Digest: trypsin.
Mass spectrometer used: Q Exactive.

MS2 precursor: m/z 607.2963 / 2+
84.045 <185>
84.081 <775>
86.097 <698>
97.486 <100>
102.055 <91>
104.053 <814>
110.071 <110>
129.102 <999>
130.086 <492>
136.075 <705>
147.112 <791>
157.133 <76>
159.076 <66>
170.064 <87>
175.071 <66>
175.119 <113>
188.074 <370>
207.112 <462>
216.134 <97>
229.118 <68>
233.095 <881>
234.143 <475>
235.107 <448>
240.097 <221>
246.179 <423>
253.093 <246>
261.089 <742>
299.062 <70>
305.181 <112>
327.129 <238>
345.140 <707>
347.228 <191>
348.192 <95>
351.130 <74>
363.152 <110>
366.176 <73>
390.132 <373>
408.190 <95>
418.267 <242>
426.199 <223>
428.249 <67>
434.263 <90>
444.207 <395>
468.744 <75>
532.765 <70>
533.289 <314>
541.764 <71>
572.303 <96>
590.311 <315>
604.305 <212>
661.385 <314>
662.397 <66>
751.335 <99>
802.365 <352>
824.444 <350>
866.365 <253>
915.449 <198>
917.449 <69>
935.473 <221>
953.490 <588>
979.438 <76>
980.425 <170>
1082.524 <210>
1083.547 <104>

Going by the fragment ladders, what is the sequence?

The neutral mass is 1212.578 Da for the 2+ precursor at m/z 607.2963.

y series read C-terminus first; origin at water plus a proton (19.018):
y1 147.112: +128.094 = K
y2 234.143: +87.031 = S
y3 305.181: +71.038 = A
y4 418.267: +113.086 = L/I
y5 533.289: +115.022 = D
y6 661.385: +128.096 = K
y7 824.444: +163.059 = Y
y8 953.490: +129.046 = E
y9 1082.524: +129.034 = E
Gap between the last y ion and the whole peptide (MH+): 131.06 = M

b series (read from the N-terminus; start 1.007, a proton):
b2 261.089: +260.082 = a gap that fits E + M (order open)
b3 390.132: +129.043 = E
b ion 980.425: +590.293 = a gap (residues unknown)
Last b ion to whole peptide (MH+, less water): 215.15 = a gap (residues unknown)

Spectrum assigned to MEEYKDLASK (calc. 1212.570 Da). The mass differences alone cannot distinguish L from I.

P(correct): 90%
Peak identities: 147.112 [y1], 234.143 [y2], 305.181 [y3], 418.267 [y4], 533.289 [y5], 661.385 [y6], 824.444 [y7], 953.490 [y8], 1082.524 [y9], 541.764 [y9++], 261.089 [b2], 390.132 [b3], 980.425 [b8], 129.102 [y1-H2O], 130.086 [y1-NH3], 216.134 [y2-H2O], 935.473 [y8-H2O], 532.765 [y9-H2O++], 233.095 [a2], 159.076 [AS internal], 229.118 [DL internal], 428.249 [KDLA internal], 84.045 [immonium E-H2O], 84.081 [immonium K-NH3], 86.097 [immonium L/I], 102.055 [immonium E], 104.053 [immonium M], 136.075 [immonium Y]